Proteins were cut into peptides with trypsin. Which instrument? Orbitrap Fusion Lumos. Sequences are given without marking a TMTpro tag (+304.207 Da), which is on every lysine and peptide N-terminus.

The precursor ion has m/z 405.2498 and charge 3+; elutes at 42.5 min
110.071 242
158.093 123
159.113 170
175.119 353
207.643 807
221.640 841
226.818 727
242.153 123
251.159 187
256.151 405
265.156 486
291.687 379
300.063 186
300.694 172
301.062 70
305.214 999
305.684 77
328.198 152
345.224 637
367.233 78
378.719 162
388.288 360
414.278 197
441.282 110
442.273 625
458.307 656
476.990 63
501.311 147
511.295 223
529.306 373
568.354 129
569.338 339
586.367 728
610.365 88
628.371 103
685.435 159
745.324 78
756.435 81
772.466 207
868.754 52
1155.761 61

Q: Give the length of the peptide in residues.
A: The peptide is 8 residues long.

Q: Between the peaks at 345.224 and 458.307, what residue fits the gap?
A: The separation is 113.083, consistent with leucine or isoleucine (L/I) at residue mass 113.084.

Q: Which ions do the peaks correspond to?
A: y1+ (175.12) | y3+ (345.22) | y4+ (458.31) | y5+ (586.37) | y6+ (685.44) | y7+ (772.47) | b1+ (442.27) | b1++ (221.64) | b2+ (529.31) | b2++ (265.16) | b3+ (628.37) | b4+ (756.44) | b4++ (378.72) | y1-NH3+ (158.09) | y3-NH3+ (328.20) | y4-NH3+ (441.28) | y5-NH3+ (569.34) | b2-H2O+ (511.30) | b2-H2O++ (256.15) | b3-H2O+ (610.37) | b3-H2O++ (305.68) | a1+ (414.28) | a2+ (501.31) | immonium H (110.07) | tag ion (305.21)

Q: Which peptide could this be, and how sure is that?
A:
1. HSVQIGIR: 0.99